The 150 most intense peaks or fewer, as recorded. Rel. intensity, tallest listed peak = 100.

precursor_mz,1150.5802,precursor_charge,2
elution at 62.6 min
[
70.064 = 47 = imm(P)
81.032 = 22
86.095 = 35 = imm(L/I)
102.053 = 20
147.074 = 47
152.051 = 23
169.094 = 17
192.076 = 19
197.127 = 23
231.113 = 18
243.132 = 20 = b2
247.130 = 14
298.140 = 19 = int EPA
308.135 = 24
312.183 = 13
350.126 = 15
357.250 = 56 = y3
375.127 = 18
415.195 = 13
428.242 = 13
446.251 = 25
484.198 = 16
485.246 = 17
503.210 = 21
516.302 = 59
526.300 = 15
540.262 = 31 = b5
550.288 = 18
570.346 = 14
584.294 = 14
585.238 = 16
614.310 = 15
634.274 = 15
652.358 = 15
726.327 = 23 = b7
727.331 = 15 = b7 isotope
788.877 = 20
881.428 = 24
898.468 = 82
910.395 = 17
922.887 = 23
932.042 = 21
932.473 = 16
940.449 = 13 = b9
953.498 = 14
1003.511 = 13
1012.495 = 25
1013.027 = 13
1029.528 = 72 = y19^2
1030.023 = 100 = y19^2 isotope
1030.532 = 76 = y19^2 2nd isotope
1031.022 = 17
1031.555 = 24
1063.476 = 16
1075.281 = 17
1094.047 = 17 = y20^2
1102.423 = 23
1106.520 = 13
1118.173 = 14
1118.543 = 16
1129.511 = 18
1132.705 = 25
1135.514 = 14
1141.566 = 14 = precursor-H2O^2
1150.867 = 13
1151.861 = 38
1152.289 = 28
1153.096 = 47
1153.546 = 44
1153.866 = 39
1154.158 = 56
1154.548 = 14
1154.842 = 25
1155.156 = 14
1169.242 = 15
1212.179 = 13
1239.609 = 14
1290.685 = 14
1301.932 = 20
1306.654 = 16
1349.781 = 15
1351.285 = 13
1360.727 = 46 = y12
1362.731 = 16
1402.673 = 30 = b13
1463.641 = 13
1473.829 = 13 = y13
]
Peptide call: IEPAEGETLADYLPEAMLPLK, 90%
PTMs: none
Elemental formula: C104H166N22O34S
Calculated mass: 2299.1658 Da
Precursor error: -8.6 ppm

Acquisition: The biological material was derived from Pseudomonas putida KT2440. Recorded for this sample: strain: KT2440; material: cell pellet; time: 10 hours. Digestion protease: trypsin. Instrument | 6550 iFunnel Q-TOF LC/MS.